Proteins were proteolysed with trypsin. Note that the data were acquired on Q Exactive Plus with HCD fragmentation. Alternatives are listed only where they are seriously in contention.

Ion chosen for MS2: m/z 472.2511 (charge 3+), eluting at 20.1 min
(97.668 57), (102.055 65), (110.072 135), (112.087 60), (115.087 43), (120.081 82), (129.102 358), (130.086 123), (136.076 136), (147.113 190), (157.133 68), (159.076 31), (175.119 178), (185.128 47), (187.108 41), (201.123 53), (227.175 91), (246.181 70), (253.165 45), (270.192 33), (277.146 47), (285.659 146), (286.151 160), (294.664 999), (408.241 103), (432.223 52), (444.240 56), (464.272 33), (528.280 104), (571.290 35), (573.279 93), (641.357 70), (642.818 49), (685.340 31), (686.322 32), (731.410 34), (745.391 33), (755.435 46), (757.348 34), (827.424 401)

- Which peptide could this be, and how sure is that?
  1) LREELADQRER	99%

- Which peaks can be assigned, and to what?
  102.055	E immonium
112.087	R-NH3 immonium
157.133	int LA-CO
175.119	y(1)
185.128	int LA
253.165	b(2)-NH3
270.192	b(2)
285.659	y(4)-H2O^2
286.151	y(2)-H2O
294.664	y(4)^2
444.240	y(7)^2
528.280	b(4)
571.290	y(4)-NH3
573.279	y(9)^2
641.357	b(5)
642.818	y(10)-NH3^2
685.340	y(5)-H2O
686.322	y(5)-NH3
757.348	y(6)-NH3
827.424	b(7)

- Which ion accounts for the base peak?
  That's y(4)^2 at m/z 294.664, in other words the last 4 residues (QRER), charge 2+.

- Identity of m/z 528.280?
  The peak at m/z 528.280 is the ion b(4), which here means the first 4 residues (LREE), charge 1+.